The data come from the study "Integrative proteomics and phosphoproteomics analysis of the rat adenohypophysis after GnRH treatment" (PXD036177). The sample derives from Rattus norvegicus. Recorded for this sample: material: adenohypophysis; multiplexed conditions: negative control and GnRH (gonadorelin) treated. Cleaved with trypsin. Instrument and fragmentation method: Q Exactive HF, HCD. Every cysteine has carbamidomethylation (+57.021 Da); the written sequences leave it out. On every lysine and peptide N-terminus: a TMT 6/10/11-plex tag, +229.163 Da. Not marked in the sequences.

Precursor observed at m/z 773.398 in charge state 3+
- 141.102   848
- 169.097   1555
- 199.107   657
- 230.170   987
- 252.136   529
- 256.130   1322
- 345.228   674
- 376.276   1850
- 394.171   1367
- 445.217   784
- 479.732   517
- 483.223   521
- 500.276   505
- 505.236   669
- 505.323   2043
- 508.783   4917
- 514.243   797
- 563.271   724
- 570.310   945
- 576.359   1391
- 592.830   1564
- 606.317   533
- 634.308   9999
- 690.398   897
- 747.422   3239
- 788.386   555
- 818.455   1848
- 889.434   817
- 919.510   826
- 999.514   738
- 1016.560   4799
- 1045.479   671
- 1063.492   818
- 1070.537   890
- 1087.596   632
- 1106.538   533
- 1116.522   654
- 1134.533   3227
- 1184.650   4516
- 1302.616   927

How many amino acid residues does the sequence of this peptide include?
20 residues long.

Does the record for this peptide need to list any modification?
Yes; oxidation on M2.

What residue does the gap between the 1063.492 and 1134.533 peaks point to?
The separation is 71.041, consistent with alanine (A) at residue mass 71.037.

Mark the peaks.
mz,ion
376.28,y1 +K
505.32,y2 +E
576.36,y3 +A
690.40,y4 +N
747.42,y5 +G
818.46,y6 +A
919.51,y7 +T
1016.56,y8 +P
508.78,y8^2
1087.60,y9 +A
1184.65,y10 +P
592.83,y10^2
563.27,b3 +DM(ox)A
634.31,b4 +A
788.39,b6 +PG
889.43,b7 +T
1063.49,b9 +SS
1134.53,b10 +A
1302.62,b12 +PA
500.28,y8-17^2
570.31,b4-64
1045.48,b9-18
1070.54,b10-64
1116.52,b10-18
606.32,a4
1106.54,a10
141.10,internal AP-28
169.10,internal AP
199.11,internal PT
256.13,internal PGT
230.17,whole tag

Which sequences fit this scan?
DM(ox)AAPGTSSAPAPTAGNAEK
Posterior probability: 99%
Also possible: n/a

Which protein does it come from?
Probable ATP-dependent RNA helicase DDX46 (Ddx46, Q62780), residues 829 to 848.

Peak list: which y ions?
y1, y2, y3, y4, y5, y6, y7, y8, y9 and y10.

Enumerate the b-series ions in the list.
b3, b4, b6, b7, b9, b10 and b12.